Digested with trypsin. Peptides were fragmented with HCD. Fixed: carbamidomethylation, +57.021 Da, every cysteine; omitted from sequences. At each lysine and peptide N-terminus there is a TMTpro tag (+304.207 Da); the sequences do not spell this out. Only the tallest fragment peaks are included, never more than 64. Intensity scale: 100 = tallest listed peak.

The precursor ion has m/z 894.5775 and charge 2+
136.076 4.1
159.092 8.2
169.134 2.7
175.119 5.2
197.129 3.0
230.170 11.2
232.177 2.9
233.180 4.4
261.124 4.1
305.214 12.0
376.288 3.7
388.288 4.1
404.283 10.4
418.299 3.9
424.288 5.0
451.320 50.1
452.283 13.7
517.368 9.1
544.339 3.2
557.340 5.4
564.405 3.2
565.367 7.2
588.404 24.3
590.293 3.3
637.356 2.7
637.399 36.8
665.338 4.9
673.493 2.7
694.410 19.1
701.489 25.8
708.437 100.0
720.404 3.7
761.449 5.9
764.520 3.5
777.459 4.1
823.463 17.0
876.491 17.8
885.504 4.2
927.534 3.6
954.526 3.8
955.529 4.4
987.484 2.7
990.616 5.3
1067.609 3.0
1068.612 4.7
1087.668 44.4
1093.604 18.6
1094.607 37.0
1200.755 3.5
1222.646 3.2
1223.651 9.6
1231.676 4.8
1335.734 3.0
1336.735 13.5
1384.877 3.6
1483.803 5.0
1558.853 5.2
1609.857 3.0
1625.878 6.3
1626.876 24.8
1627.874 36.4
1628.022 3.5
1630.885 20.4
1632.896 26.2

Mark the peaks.
451.320 (y(1) +K), 564.405 (y(2) +I), 764.520 (y(4) +SL), 990.616 (y(6) +PE), 1087.668 (y(7) +P), 544.339 (y(7)(2+)), 1200.755 (y(8) +L), 1384.877 (y(10) +LA), 404.283 (b(1) +V), 517.368 (b(2) +L), 588.404 (b(3) +A), 701.489 (b(4) +L), 376.288 (a(1)), 673.493 (a(4)), 637.356 (internal PPESLI), 305.214 (whole tag)

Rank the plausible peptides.
  VLALPPESLIK: 99%

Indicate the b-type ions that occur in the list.
b1, b2, b3 and b4.

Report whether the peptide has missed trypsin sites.
The peptide contains none.

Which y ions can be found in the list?
y1, y2, y4, y6, y7, y8 and y10.

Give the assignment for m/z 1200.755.
The ion y(8) accounts for m/z 1200.755: the last 8 residues (LPPESLIK), charge 1+.